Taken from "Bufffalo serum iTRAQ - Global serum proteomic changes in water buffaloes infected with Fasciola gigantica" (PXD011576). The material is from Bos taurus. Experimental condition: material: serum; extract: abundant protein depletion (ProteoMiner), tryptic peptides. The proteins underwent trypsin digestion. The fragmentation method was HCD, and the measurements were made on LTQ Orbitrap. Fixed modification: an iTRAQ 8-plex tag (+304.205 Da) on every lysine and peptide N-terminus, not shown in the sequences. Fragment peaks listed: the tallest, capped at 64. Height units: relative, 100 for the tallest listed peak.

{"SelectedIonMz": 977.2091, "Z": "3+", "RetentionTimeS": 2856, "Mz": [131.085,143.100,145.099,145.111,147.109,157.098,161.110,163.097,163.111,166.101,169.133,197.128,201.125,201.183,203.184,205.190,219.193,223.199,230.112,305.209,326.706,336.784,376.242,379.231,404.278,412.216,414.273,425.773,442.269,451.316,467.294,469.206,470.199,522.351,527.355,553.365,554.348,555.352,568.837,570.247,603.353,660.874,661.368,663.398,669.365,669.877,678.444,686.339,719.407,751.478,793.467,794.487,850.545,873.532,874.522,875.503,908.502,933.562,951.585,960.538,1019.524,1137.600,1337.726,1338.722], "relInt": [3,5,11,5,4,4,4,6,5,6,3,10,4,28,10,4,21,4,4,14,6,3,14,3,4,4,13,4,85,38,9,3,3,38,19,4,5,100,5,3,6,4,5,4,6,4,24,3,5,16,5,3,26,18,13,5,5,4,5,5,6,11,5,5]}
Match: unassigned
Measured neutral mass: 2928.605 Da